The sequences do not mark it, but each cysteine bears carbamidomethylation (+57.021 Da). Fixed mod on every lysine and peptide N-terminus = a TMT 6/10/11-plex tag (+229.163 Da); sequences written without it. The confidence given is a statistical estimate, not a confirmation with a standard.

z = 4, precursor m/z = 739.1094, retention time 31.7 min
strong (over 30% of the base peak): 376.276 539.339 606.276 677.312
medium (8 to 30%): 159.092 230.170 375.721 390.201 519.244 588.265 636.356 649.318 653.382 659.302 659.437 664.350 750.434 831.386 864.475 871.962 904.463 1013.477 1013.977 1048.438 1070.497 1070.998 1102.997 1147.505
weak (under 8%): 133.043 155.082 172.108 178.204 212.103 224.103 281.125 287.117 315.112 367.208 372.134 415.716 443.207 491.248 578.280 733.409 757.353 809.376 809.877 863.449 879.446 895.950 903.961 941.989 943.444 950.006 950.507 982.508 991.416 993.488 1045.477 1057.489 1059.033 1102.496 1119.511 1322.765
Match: CESAPGCGVWQRPM(ox)IDNPNYK
Probability correct: 0.99
Close rivals: none in contention
Modifications: oxidation on M14
Formula: C121[13C]8H199N33[15N]2O38S3
Calculated monoisotopic mass: 2952.4086 Da
Matched intensity: 75%
Annotated peaks: 133.043 [imm(C(cam))], 155.082 [PG internal], 159.092 [imm(W)], 212.103 [NP internal], 230.170 [intact tag], 315.112 [PGC internal], 367.208 [y4-NH3^2+], 372.134 [PGCG internal], 375.721 [y4^2+], 376.276 [y1], 390.201 [b1], 491.248 [a2], 519.244 [b2], 539.339 [y2], 578.280 [a3], 588.265 [b3-H2O], 606.276 [b3], 636.356 [y3-NH3], 649.318 [a4], 653.382 [y3], 659.302 [b4-H2O], 677.312 [b4], 733.409 [y4-NH3], 750.434 [y4], 809.376 [b12^2+], 809.877 [b12^2+ 13C], 831.386 [b6], 864.475 [y5], 871.962 [y12-CH4SO^2+], 903.961 [y12^2+], 904.463 [y12^2+ 13C], 991.416 [b7], 1045.477 [b16^2+], 1048.438 [b8], 1102.496 [b17^2+], 1102.997 [b17^2+ 13C], 1119.511 [a9], 1147.505 [b9]

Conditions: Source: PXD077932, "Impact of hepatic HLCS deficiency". Organism(s): Mus musculus. Recorded for this sample: run type: fraction series; material: liver; genotype: Hlcs floxed; time: 24 h fasted; tmt mix: eGFP-injected control and iCre-injected Hlcs liver knockout; fraction: 1. The digestion used trypsin. Instrument and fragmentation method: Orbitrap Fusion Lumos, HCD.